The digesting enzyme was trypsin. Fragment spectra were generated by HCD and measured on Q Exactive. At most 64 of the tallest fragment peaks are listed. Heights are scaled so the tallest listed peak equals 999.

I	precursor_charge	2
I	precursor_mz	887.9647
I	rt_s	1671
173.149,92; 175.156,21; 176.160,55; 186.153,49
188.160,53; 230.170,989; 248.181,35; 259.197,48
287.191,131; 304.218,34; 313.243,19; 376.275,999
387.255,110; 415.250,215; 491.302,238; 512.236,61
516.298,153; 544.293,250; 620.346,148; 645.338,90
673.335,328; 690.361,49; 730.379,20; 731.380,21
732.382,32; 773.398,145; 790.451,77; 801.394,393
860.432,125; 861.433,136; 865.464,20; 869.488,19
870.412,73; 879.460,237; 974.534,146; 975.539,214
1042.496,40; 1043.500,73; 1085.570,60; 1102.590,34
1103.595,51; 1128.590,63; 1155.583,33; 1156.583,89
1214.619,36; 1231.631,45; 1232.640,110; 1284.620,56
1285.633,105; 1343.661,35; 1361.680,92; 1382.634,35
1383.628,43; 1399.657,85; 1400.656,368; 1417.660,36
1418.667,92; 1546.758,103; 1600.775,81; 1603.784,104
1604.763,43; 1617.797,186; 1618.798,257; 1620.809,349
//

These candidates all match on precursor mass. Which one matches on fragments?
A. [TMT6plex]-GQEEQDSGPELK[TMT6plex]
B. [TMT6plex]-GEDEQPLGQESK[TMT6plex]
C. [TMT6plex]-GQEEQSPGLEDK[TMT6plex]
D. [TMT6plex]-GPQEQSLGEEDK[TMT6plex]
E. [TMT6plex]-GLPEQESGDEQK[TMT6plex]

Answer: C

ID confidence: 99%
Marked peaks: 230.170 is whole tag | 259.197 is a1 | 287.191 is b1 | 376.275 is y1 | 387.255 is a2 | 415.250 is b2 | 491.302 is y2 | 512.236 is PGLED internal | 516.298 is a3 | 544.293 is b3 | 620.346 is y3 | 645.338 is a4 | 673.335 is b4 | 773.398 is a5 | 790.451 is y5 | 801.394 is b5 | 869.488 is y6-H2O | 870.412 is b6-H2O | 974.534 is y7 | 1042.496 is b8 | 1085.570 is y8-NH3 | 1102.590 is y8 | 1155.583 is b9 | 1214.619 is y9-NH3 | 1231.631 is y9 | 1284.620 is b10 | 1343.661 is y10-NH3 | 1382.634 is b11-NH3 | 1383.628 is b11-NH3 M+1 | 1399.657 is b11